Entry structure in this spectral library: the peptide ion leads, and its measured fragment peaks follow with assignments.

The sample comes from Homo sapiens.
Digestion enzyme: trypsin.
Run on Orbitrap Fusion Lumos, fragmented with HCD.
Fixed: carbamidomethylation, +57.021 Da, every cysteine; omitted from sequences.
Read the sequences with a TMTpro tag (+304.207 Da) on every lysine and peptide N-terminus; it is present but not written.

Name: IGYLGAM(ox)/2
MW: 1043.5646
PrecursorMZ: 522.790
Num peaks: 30
136.076 5 immonium Y
138.055 2
149.027 8
166.053 100 y1
171.113 1 LG internal
173.092 13 y2-CH4SO
178.410 5
230.114 5 y3-CH4SO
230.170 3
237.090 24 y2
276.101 1 y3-H2O
294.112 11 y3
305.215 5 tag ion
376.238 2
390.304 9 a1
395.743 1
407.196 3 y4
418.299 20 b1
475.321 30 b2
481.786 2
490.791 2 precursor-CH4SO++
610.389 26 a3
638.384 77 b3
723.473 8 a4
751.468 24 b4
764.500 1
780.495 1 a5
808.489 46 b5
851.531 8 a6
879.526 12 b6
ID confidence: 99%

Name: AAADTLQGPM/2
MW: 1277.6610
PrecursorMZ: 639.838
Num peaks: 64
110.071 3
136.076 2
150.059 3 y1
155.082 24 GP internal
168.077 3
175.119 4
178.405 19
178.412 13
186.087 2 QG internal
230.170 4
242.150 3 LQ internal
247.111 100 y2
263.107 2
266.114 8
287.106 3
304.133 36 y3
305.215 4 tag ion
321.156 7
344.701 2
348.257 2 a1
358.699 4
367.704 3
376.252 17 b1
390.304 2
401.243 7
414.181 10 y4-H2O
415.164 3 y4-NH3
415.240 2
418.300 2
432.191 2 y4
447.289 18 b2
490.331 2 a3
508.286 3
516.786 4
518.326 17 b3
607.857 6
608.357 31
633.353 50 b4
690.374 8
690.412 3
706.406 5 a5
716.390 20 b5-H2O
734.401 63 b5
803.459 4
819.489 12 a6
829.474 12 b6-H2O
847.485 33 b6
864.511 12
947.547 7 a7
957.534 3 b7-H2O
975.543 28 b7
988.574 2
1014.551 2 b8-H2O
1015.539 3 b8-NH3
1032.563 15 b8
1054.569 5
1055.570 6
1058.581 4
1059.584 4
1060.586 7
1117.623 3
1118.621 3
1121.631 3
1123.638 2
ID confidence: 99%